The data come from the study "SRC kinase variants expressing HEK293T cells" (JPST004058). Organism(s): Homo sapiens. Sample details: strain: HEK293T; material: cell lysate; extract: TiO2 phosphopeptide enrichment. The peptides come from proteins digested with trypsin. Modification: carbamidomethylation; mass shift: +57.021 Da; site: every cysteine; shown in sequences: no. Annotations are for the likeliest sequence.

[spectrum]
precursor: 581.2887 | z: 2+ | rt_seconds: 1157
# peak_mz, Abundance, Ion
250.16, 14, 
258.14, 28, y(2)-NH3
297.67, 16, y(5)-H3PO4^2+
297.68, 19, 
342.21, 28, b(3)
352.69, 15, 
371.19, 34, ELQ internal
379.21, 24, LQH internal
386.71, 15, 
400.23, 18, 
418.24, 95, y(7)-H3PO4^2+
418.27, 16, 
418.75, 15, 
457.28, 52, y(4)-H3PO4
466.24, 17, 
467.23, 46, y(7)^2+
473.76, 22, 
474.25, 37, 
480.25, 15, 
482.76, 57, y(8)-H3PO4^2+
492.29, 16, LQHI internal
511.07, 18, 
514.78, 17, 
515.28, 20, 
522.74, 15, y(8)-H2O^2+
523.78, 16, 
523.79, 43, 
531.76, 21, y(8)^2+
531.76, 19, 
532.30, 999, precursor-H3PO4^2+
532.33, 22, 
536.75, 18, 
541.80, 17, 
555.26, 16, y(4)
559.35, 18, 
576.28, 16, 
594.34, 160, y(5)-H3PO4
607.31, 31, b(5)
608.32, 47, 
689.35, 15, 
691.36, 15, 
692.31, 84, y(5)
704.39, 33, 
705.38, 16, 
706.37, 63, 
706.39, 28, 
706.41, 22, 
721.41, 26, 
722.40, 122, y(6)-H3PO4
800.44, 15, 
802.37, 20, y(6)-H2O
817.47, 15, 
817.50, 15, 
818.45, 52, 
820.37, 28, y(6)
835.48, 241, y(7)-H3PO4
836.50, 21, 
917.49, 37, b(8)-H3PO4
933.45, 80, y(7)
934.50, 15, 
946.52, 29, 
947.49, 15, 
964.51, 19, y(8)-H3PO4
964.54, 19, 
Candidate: VELQHIS[+79.9663]QK
Conf.: very high
Not ruled out: none close
Mods: phosphorylation on S7
Molecular formula: C47H81N14O18P
Theoretical neutral mass: 1160.5591 Da
Cleavages seen: 5 of 8
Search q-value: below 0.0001
Protein: Protein DBF4 homolog A (DBF4, Q9UBU7)
Taxon: Homo sapiens
Order not fixed by the main ion series: I6-K9